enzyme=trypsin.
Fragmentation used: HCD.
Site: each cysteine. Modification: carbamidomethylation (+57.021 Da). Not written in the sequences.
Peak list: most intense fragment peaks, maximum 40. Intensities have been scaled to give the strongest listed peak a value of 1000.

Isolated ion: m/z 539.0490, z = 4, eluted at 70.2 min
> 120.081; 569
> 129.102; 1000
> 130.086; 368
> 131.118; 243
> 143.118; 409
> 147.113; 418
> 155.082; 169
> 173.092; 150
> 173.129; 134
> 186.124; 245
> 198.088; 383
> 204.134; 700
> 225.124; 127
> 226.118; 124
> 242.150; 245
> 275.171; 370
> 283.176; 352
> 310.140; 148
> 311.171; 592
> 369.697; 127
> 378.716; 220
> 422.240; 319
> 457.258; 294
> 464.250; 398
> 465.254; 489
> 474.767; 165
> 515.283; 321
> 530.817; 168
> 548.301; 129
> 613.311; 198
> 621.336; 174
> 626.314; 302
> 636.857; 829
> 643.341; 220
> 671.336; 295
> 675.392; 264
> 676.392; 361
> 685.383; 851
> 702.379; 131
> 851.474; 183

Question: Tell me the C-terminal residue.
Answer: Lysine, K.

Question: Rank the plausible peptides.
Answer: IQDKEGIPPDQQRLIFAGK
Estimated confidence: high

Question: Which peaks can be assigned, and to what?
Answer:
129.102	y1-H2O
685.383	y12 2+
636.857	y11 2+
204.134	y2
120.081	imm(F)
147.113	y1
275.171	y3
130.086	y1-NH3
422.240	y4
671.336	b6
457.258	y12 3+
242.150	b2
186.124	y2-H2O
643.341	a6
530.817	y9 2+
310.140	PPD internal
225.124	b2-NH3

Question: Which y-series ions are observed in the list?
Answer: y1, y2, y3, y4, y9, y11 and y12.

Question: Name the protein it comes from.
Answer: Ubiquitin-ribosomal protein eS31 fusion protein (Rps27a, P62983), residues 30 to 48 (not unique: other genes encoding it, 6).

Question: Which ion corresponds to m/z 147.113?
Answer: The ion observed at m/z 147.113 is y1. It represents the last residue (K), charge 1+.